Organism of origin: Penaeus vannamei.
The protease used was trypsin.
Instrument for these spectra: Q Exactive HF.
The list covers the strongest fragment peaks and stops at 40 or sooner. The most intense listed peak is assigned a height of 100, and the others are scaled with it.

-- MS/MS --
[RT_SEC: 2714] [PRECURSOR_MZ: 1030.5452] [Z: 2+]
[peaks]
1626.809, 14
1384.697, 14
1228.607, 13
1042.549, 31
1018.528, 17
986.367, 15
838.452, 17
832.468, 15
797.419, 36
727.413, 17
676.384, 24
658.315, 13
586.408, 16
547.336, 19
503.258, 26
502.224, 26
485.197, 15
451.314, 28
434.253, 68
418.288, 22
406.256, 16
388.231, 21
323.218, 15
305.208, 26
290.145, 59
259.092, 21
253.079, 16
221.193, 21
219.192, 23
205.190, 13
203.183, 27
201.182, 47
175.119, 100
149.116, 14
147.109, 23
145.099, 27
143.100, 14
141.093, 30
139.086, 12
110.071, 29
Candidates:
- [iTRAQ8plex]-ELEGVADVSVVGVPDDR (confidence 99%)
Explained intensity: 46%
Bond coverage: 9 of 16
Protein match: Putative 4-coumarate--CoA ligase 1 (C7M84_008621, A0A423T944)
Organism: Penaeus vannamei
Stretches of unproven order: G4-V5, A6-D7, V8-V11, G12-V13, P14-D15
Peak annotations: 175.119 -> y1, 290.145 -> y2, 406.256 -> a1, 434.253 -> b1, 485.197 -> y4-NH3, 502.224 -> y4, 547.336 -> b2, 658.315 -> y6, 676.384 -> b3, 832.468 -> b5, 838.452 -> y8-H2O, 1018.528 -> b7, 1042.549 -> y10, 1228.607 -> y12, 1384.697 -> y14, 1626.809 -> y16